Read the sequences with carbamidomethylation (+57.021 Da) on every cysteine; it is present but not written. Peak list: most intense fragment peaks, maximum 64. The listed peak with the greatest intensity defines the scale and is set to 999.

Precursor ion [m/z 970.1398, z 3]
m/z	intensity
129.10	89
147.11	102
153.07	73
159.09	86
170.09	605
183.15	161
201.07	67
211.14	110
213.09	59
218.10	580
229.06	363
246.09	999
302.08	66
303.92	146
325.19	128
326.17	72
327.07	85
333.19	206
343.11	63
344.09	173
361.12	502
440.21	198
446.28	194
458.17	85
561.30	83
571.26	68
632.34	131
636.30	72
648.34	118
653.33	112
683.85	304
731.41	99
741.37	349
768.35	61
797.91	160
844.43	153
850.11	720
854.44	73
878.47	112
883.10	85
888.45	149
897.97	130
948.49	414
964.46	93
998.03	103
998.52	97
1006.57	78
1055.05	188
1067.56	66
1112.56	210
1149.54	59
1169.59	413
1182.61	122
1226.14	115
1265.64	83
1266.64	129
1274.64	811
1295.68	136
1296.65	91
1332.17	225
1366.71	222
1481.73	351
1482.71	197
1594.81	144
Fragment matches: 147.11 = y(1) +K, 333.19 = y(2) +W, 446.28 = y(3) +L, 561.30 = y(4) +D, 632.34 = y(5) +A, 731.41 = y(6) +V, 878.47 = y(7) +F, 1006.57 = y(8) +K, 1295.68 = y(11) +SSD, 648.34 = y(11)²⁺, 1366.71 = y(12) +A, 683.85 = y(12)²⁺, 1481.73 = y(13) +N(deam), 741.37 = y(13)²⁺, 1594.81 = y(14) +L, 797.91 = y(14)²⁺, 854.44 = y(15)²⁺ +L, 897.97 = y(16)²⁺ +S, 948.49 = y(17)²⁺ +T, 998.03 = y(18)²⁺ +V, 1055.05 = y(19)²⁺ +N, 1112.56 = y(20)²⁺ +D, 1169.59 = y(21)²⁺ +N, 1226.14 = y(22)²⁺ +L, 1274.64 = y(23)²⁺ +P, 850.11 = y(23)³⁺, 1332.17 = y(24)²⁺ +D, 888.45 = y(24)³⁺, 246.09 = b(2) +NM, 361.12 = b(3) +D, 458.17 = b(4) +P, 571.26 = b(5) +L, 129.10 = y(1)-H2O, 1265.64 = y(23)-H2O²⁺, 229.06 = b(2)-NH3, 343.11 = b(3)-H2O, 344.09 = b(3)-NH3, 218.10 = a(2), 964.46 = p-NH3³⁺, 183.15 = PL-CO internal, 211.14 = PL internal, 213.09 = DP internal, 325.19 = PLN internal, 326.17 = DPL internal, 440.21 = DPLN internal, 653.33 = PLNDNV internal, 159.09 = immonium W
Best hit: NMDPLNDNVTSLLN(deam)ASSDKFVADLWK
Confidence: confident
Other contenders: none
PTMs: deamidation on N14; Elemental formula: C127H198N32O44S; Error: +0.5 ppm; Explained intensity: 83%; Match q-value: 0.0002; Organism: Mus musculus; Observed mass: 2907.398 Da; Order taken from the database: N1-M2, S16-D18

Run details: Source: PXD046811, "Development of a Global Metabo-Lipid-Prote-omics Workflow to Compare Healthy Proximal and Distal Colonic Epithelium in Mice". The origin of the sample is Mus musculus. Sample conditions: genotype: wild type; health: healthy. Protease: trypsin. Spectra were acquired by HCD fragmentation; the instrument was Q Exactive HF-X.